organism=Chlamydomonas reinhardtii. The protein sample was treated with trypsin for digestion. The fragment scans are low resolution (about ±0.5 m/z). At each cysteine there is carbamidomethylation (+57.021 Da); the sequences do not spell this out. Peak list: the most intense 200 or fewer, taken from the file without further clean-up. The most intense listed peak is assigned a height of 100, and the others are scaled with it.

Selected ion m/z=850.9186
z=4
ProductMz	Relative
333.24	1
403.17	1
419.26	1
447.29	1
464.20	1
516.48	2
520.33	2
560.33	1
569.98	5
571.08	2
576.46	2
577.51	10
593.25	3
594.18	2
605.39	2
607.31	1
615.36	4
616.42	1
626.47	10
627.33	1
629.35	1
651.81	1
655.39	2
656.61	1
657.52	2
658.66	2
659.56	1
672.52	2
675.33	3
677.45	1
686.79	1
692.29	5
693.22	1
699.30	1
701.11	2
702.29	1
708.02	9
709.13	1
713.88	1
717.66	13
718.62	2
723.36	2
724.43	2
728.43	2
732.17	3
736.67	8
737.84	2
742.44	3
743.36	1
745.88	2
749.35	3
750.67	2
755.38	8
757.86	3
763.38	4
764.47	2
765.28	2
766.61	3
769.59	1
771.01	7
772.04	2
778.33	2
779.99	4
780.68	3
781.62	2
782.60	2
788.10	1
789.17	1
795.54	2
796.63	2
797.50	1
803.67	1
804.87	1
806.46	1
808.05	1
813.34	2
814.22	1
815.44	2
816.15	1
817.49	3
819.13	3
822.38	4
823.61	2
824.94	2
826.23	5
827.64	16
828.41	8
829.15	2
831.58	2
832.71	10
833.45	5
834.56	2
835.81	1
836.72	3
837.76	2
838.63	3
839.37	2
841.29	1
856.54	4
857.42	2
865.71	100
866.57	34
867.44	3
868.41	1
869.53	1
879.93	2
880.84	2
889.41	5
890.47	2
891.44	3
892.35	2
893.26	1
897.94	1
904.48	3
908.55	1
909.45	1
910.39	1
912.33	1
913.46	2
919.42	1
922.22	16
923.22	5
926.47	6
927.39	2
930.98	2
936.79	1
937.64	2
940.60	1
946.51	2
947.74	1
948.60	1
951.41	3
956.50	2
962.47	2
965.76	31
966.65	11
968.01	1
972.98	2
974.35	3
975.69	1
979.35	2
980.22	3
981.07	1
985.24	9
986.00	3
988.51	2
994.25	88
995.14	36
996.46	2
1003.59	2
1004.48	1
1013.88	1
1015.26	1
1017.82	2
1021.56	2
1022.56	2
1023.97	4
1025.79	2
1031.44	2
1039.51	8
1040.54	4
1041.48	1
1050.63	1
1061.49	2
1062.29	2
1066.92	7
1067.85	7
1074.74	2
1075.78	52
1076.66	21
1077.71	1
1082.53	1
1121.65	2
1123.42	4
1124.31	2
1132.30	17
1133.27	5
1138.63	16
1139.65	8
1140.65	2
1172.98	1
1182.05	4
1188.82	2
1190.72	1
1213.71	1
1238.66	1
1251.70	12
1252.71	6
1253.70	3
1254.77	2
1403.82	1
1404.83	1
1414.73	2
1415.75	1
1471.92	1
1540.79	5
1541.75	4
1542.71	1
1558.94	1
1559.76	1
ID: SNMMEVAYLVLYGSLPTQSQLSVFHEAVMR (0.99)
Modified residues: none
Theoretical neutral mass: 3399.6665 Da
Error: -6.2 ppm
Bonds covered: 16 of 29
Precursor neutral mass: 3399.645 Da
Stretches of unproven order: S1-E5, P16-Q20, L21-S22, E26-R30
Labelled peaks: {"865.71": "y15(2+)", "994.25": "y18(2+)", "1075.78": "y19(2+) or y9", "965.76": "y17(2+)", "1132.30": "y20(2+)", "1138.63": "b10", "827.64": "b15-H2O(2+)", "922.22": "y16(2+)", "717.66": "y19(3+)", "1251.70": "b11", "626.47": "b11(2+)", "577.51": "y15(3+)", "708.02": "b12(2+)", "985.24": "y18-H2O(2+)", "736.67": "b13(2+)", "1139.65": "b10+i", "1039.51": "b9", "1252.71": "b11+i", "926.47": "b8", "692.29": "b6", "1540.79": "b14-H2O", "889.41": "y7", "763.38": "b7", "1040.54": "b9+i", "742.44": "y6", "593.25": "b5", "675.33": "b6-NH3", "1188.82": "y10", "605.39": "y5", "927.39": "b8+i", "988.51": "y8", "1414.73": "b12", "764.47": "b7+i", "890.47": "y7+i", "693.22": "b6+i", "743.36": "y6+i", "1415.75": "b12+i"}